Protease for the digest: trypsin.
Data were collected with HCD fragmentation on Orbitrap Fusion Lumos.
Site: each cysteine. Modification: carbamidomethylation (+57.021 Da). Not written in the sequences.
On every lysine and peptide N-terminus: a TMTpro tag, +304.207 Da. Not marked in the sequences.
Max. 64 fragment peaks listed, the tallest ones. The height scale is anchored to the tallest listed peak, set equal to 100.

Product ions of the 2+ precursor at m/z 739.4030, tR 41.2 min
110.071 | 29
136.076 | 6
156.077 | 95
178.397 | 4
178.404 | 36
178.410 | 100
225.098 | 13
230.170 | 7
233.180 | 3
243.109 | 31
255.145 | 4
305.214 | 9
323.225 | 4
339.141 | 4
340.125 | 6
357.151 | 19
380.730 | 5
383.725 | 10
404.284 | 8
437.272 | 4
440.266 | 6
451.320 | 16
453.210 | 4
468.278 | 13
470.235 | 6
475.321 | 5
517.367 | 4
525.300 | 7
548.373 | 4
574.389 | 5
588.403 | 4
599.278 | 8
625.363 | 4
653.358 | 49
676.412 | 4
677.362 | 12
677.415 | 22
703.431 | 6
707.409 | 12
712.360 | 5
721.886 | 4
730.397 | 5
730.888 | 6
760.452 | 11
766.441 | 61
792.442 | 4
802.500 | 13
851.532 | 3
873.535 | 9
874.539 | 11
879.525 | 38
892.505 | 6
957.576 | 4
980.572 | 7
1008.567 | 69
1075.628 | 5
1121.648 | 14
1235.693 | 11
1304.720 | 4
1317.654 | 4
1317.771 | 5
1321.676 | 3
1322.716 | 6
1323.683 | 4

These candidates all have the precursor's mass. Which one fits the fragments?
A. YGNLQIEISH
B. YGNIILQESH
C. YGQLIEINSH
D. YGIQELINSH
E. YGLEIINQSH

Candidate C, YGQLIEINSH. Matching b and y ions: 6 for A, 6 for B, 15 for C, 12 for D and 6 for E.

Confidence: 99%
Peak assignments: 156.077 is y1+ | 243.109 is y2+ | 357.151 is y3+ | 470.235 is y4+ | 599.278 is y5+ | 712.360 is y6+ | 468.278 is b1+ | 525.300 is b2+ | 653.358 is b3+ | 766.441 is b4+ | 879.525 is b5+ | 1008.567 is b6+ | 1121.648 is b7+ | 1235.693 is b8+ | 1322.716 is b9+ | 225.098 is y2-H2O+ | 339.141 is y3-H2O+ | 340.125 is y3-NH3+ | 453.210 is y4-NH3+ | 1304.720 is b9-H2O+ | 625.363 is a3+ | 851.532 is a5+ | 980.572 is a6+ | 730.397 is parent-H2O++ | 730.888 is parent-NH3++ | 110.071 is Imm-H | 136.076 is Imm-Y | 305.214 is tag ion